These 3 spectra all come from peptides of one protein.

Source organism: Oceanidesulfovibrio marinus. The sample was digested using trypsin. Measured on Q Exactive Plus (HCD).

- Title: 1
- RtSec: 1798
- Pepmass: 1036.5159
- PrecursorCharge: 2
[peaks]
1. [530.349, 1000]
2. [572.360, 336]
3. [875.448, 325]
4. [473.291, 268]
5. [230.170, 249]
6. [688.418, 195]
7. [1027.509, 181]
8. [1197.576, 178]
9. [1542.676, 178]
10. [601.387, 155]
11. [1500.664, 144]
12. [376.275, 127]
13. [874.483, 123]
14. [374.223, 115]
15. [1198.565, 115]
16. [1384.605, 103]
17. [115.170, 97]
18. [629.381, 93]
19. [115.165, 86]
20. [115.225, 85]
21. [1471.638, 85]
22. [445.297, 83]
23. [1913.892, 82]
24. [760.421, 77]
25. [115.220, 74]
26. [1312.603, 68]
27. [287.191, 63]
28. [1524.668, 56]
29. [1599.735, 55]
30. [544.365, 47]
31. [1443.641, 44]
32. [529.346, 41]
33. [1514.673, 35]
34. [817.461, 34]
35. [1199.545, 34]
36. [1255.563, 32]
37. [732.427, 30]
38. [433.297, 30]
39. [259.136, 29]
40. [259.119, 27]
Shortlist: {"[TMT6plex]-GSVVGMDC[Carbamidomethyl]YGESAPGK[TMT6plex]": "99%"}
Peak assignments: tag ion (230.170); b1 (287.191); b2 (374.223); y1 (376.275); y2 (433.297); a3 (445.297); b3 (473.291); y3 (530.349); a4 (544.365); b4 (572.360); y4 (601.387); b5 (629.381); y5 (688.418); a6 (732.427); b6 (760.421); y6 (817.461); y7 (874.483); b7 (875.448); precursor-H2O++ (1027.509); y9 (1197.576); b10 (1255.563); y10 (1312.603); b11 (1384.605); y11 (1443.641); b12 (1471.638); y12 (1500.664); a13 (1514.673); b13-H2O (1524.668); b13 (1542.676); y13 (1599.735)

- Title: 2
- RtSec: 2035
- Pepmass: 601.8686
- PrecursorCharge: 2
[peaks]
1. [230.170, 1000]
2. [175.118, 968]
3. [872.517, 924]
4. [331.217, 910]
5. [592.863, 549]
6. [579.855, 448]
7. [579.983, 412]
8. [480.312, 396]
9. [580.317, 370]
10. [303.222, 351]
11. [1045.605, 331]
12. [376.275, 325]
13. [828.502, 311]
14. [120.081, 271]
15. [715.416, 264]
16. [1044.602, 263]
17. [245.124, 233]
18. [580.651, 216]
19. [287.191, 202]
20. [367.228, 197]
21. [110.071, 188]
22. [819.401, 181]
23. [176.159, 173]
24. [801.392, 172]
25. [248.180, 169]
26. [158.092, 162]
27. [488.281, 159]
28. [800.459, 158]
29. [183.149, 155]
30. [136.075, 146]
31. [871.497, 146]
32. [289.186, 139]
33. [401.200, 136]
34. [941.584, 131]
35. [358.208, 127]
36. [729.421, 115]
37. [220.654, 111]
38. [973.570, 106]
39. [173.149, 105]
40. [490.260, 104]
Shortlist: {"[TMT6plex]-TPSSLLLSR": "99%"}
Peak assignments: y1-NH3 (158.092); y1 (175.118); tag ion (230.170); y2-NH3 (245.124); a1 (303.222); b1 (331.217); y3-NH3 (358.208); precursor-H2O++ (592.863); b5 (715.416); b6 (828.502); y8 (872.517); b7 (941.584)

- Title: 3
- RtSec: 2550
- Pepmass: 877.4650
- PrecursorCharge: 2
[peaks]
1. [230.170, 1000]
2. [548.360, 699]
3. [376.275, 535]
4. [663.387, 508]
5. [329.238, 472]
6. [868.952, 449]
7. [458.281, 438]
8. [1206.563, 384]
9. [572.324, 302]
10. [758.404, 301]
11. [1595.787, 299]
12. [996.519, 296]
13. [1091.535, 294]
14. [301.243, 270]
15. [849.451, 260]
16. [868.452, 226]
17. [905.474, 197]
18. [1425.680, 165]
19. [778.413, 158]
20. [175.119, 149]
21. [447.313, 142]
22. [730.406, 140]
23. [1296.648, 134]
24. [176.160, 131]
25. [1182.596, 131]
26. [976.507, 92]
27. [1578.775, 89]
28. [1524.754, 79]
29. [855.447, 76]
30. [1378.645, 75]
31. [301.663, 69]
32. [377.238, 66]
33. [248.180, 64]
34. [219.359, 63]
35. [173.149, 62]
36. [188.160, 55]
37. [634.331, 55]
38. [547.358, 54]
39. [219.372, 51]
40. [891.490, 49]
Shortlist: {"[TMT6plex]-VENWFADDTAK[TMT6plex]": "99%"}
Peak assignments: tag ion (230.170); a1 (301.243); b1 (329.238); y1 (376.275); y2 (447.313); b2 (458.281); y3 (548.360); b3 (572.324); y4 (663.387); a4 (730.406); b4 (758.404); y5 (778.413); y6 (849.451); precursor-H2O++ (868.452); precursor-NH3++ (868.952); b5 (905.474); b6 (976.507); y7 (996.519); b7 (1091.535); y8 (1182.596); b8 (1206.563); y9 (1296.648); b10 (1378.645); y10 (1425.680)

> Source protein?
Transketolase (tkt, A0A6P1ZK50).

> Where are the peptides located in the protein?
VENWFADDTAK (196-206), TPSSLLLSR (516-524), GSVVGMDCYGESAPGK (632-647).

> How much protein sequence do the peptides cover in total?
36 of the 670 residues, or 5%.